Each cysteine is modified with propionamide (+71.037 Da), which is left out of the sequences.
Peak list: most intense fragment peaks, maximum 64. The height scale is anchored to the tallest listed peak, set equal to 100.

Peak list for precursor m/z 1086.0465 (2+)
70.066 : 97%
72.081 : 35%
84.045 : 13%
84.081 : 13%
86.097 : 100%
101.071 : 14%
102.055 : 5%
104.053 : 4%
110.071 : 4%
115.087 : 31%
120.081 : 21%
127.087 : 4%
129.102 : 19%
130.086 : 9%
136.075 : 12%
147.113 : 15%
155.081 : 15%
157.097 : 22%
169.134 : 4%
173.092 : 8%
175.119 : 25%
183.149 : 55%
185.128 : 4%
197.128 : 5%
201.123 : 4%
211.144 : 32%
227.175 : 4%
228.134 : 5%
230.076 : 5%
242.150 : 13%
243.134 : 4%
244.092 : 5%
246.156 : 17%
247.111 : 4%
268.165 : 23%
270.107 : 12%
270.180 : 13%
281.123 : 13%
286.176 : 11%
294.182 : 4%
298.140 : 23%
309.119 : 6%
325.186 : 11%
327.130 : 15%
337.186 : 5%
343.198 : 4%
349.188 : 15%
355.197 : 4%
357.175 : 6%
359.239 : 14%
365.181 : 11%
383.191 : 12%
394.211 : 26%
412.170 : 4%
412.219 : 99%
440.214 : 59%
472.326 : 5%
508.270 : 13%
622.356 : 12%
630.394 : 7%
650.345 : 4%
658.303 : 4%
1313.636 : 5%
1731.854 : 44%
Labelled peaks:
ion	m/z
y1	175.119
y2	246.156
y3	359.239
y4	472.326
y6	630.394
y17	1731.854
b3	230.076
b4	327.130
b5	440.214
b7	650.345
b4-H2O	309.119
a5	412.219
a7	622.356
internal-LGG	228.134
internal-GPL	268.165
internal-N[+0.9840]GP	270.107
internal-PLGG	325.186
internal-N[+0.9840]GPL	383.191
imm. P	70.066
imm. E-H2O	84.045
imm. L/I	86.097
imm. E	102.055
imm. M	104.053
Assignment: GN[+0.9840]GPLPLGGSGLMEEMSALLAR
Probability correct: 85%
Other contenders: none close
Mods: deamidation on N2
Molecular formula: C92H155N25O31S2
Calculated mass: 2170.0762 Da
Error: +1.0 ppm
Explained intensity: 53%
Bonds covered: 9 of 21
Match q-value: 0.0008
Protein match: Protein enabled homolog (ENAH, Q8N8S7)
Protein positions: 433-454
Organism: Homo sapiens
Neutral mass: 2170.078 Da

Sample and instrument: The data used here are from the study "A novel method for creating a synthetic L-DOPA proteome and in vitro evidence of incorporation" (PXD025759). The analysed material came from Homo sapiens. Protein cleavage by trypsin. Note that the instrument was Q Exactive.